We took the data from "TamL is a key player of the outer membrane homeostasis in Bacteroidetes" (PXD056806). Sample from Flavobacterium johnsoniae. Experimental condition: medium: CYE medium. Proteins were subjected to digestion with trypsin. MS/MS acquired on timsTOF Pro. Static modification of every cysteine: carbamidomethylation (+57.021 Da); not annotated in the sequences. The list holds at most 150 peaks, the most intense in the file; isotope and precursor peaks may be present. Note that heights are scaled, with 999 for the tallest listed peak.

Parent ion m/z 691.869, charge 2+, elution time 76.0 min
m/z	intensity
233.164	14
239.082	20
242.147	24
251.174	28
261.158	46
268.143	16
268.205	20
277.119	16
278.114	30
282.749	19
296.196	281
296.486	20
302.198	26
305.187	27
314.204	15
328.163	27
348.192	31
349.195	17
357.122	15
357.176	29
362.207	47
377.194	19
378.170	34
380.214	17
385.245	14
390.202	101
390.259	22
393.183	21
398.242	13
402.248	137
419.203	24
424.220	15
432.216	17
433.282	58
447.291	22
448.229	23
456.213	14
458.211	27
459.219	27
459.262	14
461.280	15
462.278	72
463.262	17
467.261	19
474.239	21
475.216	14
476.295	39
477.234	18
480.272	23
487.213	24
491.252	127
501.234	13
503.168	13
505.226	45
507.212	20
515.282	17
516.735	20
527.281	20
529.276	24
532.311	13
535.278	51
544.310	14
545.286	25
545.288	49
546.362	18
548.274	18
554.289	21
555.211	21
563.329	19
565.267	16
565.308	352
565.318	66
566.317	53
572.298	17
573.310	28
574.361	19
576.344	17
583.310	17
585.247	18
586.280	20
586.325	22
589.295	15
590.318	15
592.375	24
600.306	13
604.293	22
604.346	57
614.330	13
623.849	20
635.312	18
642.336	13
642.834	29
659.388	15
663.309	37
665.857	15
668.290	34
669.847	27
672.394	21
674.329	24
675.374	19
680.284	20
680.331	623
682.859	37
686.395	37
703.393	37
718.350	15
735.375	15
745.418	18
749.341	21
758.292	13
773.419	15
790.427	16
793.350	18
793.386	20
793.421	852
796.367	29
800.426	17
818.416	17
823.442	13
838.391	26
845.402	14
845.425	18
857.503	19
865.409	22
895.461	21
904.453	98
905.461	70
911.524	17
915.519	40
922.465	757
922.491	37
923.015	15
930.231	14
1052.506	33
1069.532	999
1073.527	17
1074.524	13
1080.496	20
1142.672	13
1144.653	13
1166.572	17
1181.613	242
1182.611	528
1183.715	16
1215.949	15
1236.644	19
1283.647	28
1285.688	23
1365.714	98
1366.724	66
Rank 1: VTLFELDYLNR
Reliability: 99%
Could also be: n/a
Modifications: none | Elemental formula: C64H99N15O19 | Calculated mass: 1381.7242 Da | Explained intensity: 66% | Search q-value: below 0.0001 | Order not shown by the fragments: L9-R11
Fragment matches: 233.16 internal LF-CO | 261.16 internal LF | 277.12 internal FE | 296.20 b3-H2O | 314.20 b3 | 362.21 internal TLF | 390.20 internal LFE | 402.25 y3 | 433.28 a4 | 461.28 b4 | 491.25 internal TLFE | 505.23 internal FELD | 535.28 y8++ | 548.27 y4-NH3 | 565.31 y4 | 566.32 y4 iso1 | 572.30 b5-H2O | 590.32 b5 | 642.34 y10++ | 663.31 y5-NH3 | 680.33 y5 | 682.86 precursor-H2O++ | 703.39 b6 | 793.42 y6 | 800.43 b7-H2O | 818.42 b7 | 904.45 y7-H2O | 905.46 y7-H2O iso1 | 922.47 y7 | 1052.51 y8-NH3 | 1069.53 y8 | 1182.61 y9 | 1283.65 y10